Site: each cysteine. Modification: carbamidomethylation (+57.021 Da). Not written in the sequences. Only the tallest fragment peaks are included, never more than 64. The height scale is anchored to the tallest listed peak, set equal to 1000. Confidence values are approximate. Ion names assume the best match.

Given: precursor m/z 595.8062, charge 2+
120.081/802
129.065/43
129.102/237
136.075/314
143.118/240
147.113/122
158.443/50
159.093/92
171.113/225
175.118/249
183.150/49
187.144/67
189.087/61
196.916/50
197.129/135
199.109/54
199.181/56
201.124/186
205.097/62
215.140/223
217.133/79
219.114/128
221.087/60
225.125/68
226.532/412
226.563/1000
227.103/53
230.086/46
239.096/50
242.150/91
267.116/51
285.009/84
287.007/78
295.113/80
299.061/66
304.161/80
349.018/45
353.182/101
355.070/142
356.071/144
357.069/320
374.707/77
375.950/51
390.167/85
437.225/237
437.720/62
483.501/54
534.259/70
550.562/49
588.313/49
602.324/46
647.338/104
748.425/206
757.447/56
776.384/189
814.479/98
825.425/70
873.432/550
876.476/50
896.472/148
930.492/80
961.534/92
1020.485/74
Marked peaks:
175.118 y1 +R
304.161 y2 +E
534.259 y4 +TE
647.338 y5 +L
776.384 y6 +E
873.432 y7 +P
437.225 y7(2+)
1020.485 y8 +F
171.113 b2 +AV
143.118 a2
120.081 Imm-F
Top hit: AVFPELTEER, almost certain
Mass error: -0.0 ppm | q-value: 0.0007 | Observed mass: 1189.598 Da

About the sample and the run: The sample: material: tomb wall material. Enzymatic digestion was performed using trypsin. MS2 spectra: HCD, acquired on Orbitrap Exploris 480.